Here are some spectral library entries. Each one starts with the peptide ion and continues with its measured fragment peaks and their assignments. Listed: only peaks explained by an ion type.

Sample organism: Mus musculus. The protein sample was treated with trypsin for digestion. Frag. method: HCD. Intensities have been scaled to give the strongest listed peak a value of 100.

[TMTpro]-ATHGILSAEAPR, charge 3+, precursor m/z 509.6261
913.510|26.8 "y9"
856.488|10.6 "y8"
743.404|59.1 "y7"
671.379|7.5 "b4"
630.320|50.4 "y6"
543.288|13.1 "y5"
477.299|21.2 "b2"
392.735|22.9 "b5++"
343.209|10.4 "y3"
336.193|100.0 "b4++"
307.683|27.7 "b3++"
255.145|11.4 "y2-NH3"
Confidence: 0.99

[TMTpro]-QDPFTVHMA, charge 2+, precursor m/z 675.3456
992.537|66.0 "b6"
974.527|33.4 "b6-H2O"
964.542|12.5 "a6"
893.469|38.7 "b5"
875.458|39.4 "b5-H2O"
865.474|5.3 "a5"
802.391|14.3 "y7"
792.421|18.8 "b4"
764.426|5.6 "a4"
713.343|6.0 "internal PFTVHM"
645.352|7.9 "b3"
630.822|7.6 "b8++"
582.303|8.5 "internal PFTVH"
565.302|28.3 "b7++"
548.300|100.0 "b2"
457.224|3.8 "y4"
433.273|12.7 "b1"
368.176|2.7 "internal VHM"
358.154|42.4 "y3"
346.177|3.8 "internal PFT"
338.182|4.2 "internal TVH"
328.165|10.6 "internal PFT-H2O"
269.107|25.9 "internal HM"
241.112|4.6 "internal HM-CO"
237.135|8.1 "internal VH"
221.095|5.1 "y2"
209.140|4.1 "internal VH-CO"
120.081|7.6 "immonium F"
Confidence: 0.99

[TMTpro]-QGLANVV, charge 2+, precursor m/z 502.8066
887.527|3.6 "b6"
788.457|100.0 "b5"
760.464|6.9 "a5"
674.415|45.2 "b4"
646.421|1.6 "a4"
603.378|53.1 "b3"
586.352|1.5 "b3-NH3"
575.384|7.8 "a3"
490.295|33.5 "b2"
433.273|8.2 "b1"
285.156|1.2 "internal ANV"
217.155|7.7 "y2"
214.119|3.8 "internal NV"
186.124|9.4 "internal NV-CO"
186.087|14.5 "internal AN"
Confidence: 0.99

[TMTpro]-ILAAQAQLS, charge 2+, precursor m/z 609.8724
1000.612|19.3 "b7"
872.554|31.8 "b6"
801.516|45.6 "b5"
673.458|58.8 "b4"
602.420|100.0 "b3"
531.384|27.6 "b2"
418.299|18.0 "b1"
305.215|11.0 "whole tag"
271.140|6.8 "internal AAQ"
219.134|8.5 "y2"
Confidence: 0.99

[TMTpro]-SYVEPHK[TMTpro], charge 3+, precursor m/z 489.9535
783.421|100.0 "b4"
755.427|12.5 "a4"
685.431|35.6 "y3"
654.380|45.8 "b3"
588.379|30.2 "y2"
555.310|42.3 "b2"
483.951|6.3 "precursor-H2O+++"
451.320|90.2 "y1"
398.735|8.2 "y4-H2O++"
392.246|20.2 "b1"
343.219|74.6 "y3++"
305.214|28.4 "whole tag"
294.693|49.7 "y2++"
235.119|22.9 "internal PH"
207.124|9.5 "internal PH-CO"
136.076|60.5 "immonium Y"
Confidence: 0.99